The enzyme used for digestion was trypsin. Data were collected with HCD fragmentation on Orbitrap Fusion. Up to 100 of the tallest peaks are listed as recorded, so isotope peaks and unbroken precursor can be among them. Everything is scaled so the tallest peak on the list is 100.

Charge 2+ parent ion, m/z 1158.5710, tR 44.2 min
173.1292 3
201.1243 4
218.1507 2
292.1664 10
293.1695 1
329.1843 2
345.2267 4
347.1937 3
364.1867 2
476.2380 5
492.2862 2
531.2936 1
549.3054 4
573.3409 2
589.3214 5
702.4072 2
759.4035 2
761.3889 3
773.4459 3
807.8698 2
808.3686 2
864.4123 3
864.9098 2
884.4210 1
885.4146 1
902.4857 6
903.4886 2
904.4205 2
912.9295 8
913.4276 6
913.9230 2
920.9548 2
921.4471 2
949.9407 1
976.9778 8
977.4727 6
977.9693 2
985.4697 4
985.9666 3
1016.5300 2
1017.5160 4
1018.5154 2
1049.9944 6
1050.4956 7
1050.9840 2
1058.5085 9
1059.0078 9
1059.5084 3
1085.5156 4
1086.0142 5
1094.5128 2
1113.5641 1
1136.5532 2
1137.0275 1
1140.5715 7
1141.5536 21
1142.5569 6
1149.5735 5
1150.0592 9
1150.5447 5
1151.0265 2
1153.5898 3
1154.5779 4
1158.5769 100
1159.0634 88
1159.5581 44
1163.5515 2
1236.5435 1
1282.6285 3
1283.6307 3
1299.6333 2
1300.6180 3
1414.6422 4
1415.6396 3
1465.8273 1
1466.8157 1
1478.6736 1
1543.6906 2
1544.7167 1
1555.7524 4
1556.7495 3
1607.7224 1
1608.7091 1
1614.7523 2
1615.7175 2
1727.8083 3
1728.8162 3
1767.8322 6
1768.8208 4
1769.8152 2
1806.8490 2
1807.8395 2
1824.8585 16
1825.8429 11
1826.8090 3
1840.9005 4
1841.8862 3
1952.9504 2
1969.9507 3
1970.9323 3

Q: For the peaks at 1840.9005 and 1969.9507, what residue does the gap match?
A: Subtraction gives 129.0502, which matches the residue mass of glutamate (E) (129.0426).

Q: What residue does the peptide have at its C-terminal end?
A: That is lysine (K).

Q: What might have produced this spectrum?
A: TVYKGPN[Deamidated]C[Carbamidomethyl]IEHNEALLEEAK - confident

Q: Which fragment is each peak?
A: y(2) (218.1507), y(3) (347.1937), y(4) (476.2380), y(5) (589.3214), y(6) (702.4072), y(7) (773.4459), y(8) (902.4857), y(9) (1016.5300), y(10) (1153.5898), y(11) (1282.6285), y(13) (1555.7524), y(15) (1767.8322), y(15)++ (884.4210), y(16) (1824.8585), y(16)++ (912.9295), y(17) (1952.9504), y(17)++ (976.9778), y(18)++ (1058.5085), b(2) (201.1243), b(3) (364.1867), b(4) (492.2862), b(5) (549.3054), b(7) (761.3889), b(10) (1163.5515), b(11) (1300.6180), b(12) (1414.6422), b(13) (1543.6906), b(14)++ (807.8698), b(15) (1727.8083), b(15)++ (864.4123), b(16) (1840.9005), b(16)++ (920.9548), b(17) (1969.9507), b(17)++ (985.4697), b(18)++ (1049.9944), b(19)++ (1085.5156), y(3)-H2O (329.1843), y(10)-NH3 (1136.5532), y(16)-H2O (1806.8490), y(16)-NH3++ (904.4205), b(5)-H2O (531.2936), a(2) (173.1292), prec-H2O++ (1149.5735), prec-NH3++ (1150.0592), int(YK) (292.1664), int(YK) M+1 (293.1695), b(14)++ M+1 (808.3686), b(15)++ M+1 (864.9098), y(8) M+1 (903.4886), y(16)++ M+1 (913.4276), y(16)++ M+2 (913.9230), y(17)++ M+1 (977.4727), y(17)++ M+2 (977.9693), b(17)++ M+1 (985.9666), b(18)++ M+1 (1050.4956), y(18)++ M+1 (1059.0078), y(18)++ M+2 (1059.5084), b(19)++ M+1 (1086.0142), y(11) M+1 (1283.6307), b(12) M+1 (1415.6396), y(13) M+1 (1556.7495), b(15) M+1 (1728.8162), y(15) M+1 (1768.8208), y(15) M+2 (1769.8152), y(16)-H2O M+1 (1807.8395)